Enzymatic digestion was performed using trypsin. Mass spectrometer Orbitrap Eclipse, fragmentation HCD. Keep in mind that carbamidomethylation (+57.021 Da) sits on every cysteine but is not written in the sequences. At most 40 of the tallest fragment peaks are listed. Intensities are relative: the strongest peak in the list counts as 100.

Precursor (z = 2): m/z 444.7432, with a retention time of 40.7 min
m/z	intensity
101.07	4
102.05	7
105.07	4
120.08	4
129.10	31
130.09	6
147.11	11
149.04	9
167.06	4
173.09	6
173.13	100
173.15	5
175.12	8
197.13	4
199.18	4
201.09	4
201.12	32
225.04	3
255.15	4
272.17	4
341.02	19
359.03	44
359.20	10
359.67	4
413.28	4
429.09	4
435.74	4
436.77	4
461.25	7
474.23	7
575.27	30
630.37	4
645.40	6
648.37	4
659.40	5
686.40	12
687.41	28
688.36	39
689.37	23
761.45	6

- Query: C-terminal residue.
  Arginine [R].

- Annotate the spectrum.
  {"175.12": "y1", "272.17": "y2", "359.20": "y3", "474.23": "y4", "575.27": "y5", "688.36": "y6", "201.12": "b2", "255.15": "y2-NH3", "173.13": "a2", "435.74": "precursor-H2O²⁺"}

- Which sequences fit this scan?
  1. SIITDSPR - 99%

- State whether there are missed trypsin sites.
  There are none.

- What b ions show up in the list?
  b2.

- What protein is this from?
  Beta-hexosaminidase (LOC100766960, A0A9J7FHE6), residues 173 to 180; it is shared, with other genes numbering 3.

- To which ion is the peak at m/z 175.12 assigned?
  The peak at m/z 175.12 is the ion y1, which here means the last residue (R), charge 1+.